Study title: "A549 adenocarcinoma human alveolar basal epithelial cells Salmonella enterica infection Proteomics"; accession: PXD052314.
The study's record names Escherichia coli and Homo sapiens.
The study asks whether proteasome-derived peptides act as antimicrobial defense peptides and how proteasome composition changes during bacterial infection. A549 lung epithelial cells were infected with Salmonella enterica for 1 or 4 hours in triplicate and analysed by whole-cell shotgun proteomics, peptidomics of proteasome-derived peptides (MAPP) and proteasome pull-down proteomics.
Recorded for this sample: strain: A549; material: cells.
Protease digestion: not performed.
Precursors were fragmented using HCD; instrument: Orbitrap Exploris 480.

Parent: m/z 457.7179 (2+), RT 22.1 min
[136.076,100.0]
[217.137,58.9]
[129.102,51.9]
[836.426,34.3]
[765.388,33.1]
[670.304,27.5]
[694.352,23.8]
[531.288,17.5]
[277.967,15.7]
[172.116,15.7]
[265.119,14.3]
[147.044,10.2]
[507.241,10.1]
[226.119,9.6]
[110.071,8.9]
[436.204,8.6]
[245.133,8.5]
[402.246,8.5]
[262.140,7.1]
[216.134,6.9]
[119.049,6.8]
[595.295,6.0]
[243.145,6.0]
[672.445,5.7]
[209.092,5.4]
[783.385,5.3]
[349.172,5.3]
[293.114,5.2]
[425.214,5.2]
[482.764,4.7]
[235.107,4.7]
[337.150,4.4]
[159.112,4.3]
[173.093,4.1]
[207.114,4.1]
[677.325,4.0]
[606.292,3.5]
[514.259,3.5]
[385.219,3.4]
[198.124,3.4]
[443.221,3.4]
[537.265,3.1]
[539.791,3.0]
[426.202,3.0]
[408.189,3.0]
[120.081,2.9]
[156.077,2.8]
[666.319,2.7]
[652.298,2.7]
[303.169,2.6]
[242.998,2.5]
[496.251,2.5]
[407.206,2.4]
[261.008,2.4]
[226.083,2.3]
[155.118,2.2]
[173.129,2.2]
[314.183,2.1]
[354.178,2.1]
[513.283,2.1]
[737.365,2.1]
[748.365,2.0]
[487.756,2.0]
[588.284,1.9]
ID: MIYASSKD [0.99]
Modifications: none | Calculated mass: 913.4215 Da | Mass error: -0.3 ppm | Explained intensity: 41% | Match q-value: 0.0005
Interpreted peaks:
* 136.076 = immonium Y
* 217.137 = a2
* 670.304 = y6
* 507.241 = y5
* 436.204 = y4
* 245.133 = b2
* 262.140 = y2
* 216.134 = internal SK
* 783.385 = y7
* 349.172 = y3
* 235.107 = internal YA
* 207.114 = internal YA-CO
* 198.124 = internal SK-H2O
* 652.298 = y6-H2O
* 303.169 = internal SSK
Further peaks fit a co-eluting peptide: YENKAAYERQV/3 at m/z 457.56, with b2 293.114, y3 402.246, y4 531.288, b5 606.292, b6 677.325, y5 694.352, y6 765.388, y7 836.426